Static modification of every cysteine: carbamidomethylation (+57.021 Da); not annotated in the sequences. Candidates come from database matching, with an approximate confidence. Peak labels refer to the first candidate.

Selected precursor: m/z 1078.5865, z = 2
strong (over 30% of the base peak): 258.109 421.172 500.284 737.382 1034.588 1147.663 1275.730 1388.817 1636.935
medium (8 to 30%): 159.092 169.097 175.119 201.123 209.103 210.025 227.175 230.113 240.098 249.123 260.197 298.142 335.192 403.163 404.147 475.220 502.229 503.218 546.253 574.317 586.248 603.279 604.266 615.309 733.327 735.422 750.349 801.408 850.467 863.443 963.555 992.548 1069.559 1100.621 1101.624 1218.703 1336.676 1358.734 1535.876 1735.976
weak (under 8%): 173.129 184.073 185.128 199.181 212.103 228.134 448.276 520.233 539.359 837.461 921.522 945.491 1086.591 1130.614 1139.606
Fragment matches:
260.20 y2 +LK
574.32 y5 +NEA
737.38 y6 +Y
850.47 y7 +I
963.56 y8 +L
1034.59 y9 +A
1147.66 y10 +L
1218.70 y11 +A
1275.73 y12 +G
1388.82 y13 +L
1535.88 y14 +F
1636.94 y15 +T
1735.98 y16 +V
258.11 b2 +QE
421.17 b3 +Y
520.23 b4 +V
240.10 b2-H2O
403.16 b3-H2O
404.15 b3-NH3
502.23 b4-H2O
503.22 b4-NH3
603.28 b5-H2O
604.27 b5-NH3
750.35 b6-H2O
863.44 b7-H2O
230.11 a2
173.13 internal VT-CO
185.13 internal AL
199.18 internal LI-CO
201.12 internal VT
227.18 internal LI
249.12 internal TF
Leading candidate: QEYVTFLGALALIYNEALK - confident
Chemical formula: C102H158N22O29 | Share of listed intensity explained: 65% | Bonds covered: 14 of 18 | Protein: Protein S100-A6 (S100A6, P06703) | Species: Homo sapiens | Residues the ladder does not order: Q1-E2, N15-A17, L18-K19

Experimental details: Species: Homo sapiens. Conditions of this sample: material: lung tissue; clinical group: adjacent non-malignant lung tissue; method: nanoLC-MS/MS, Q Exactive Plus, data-dependent, label-free. Fragmentation was carried out by HCD.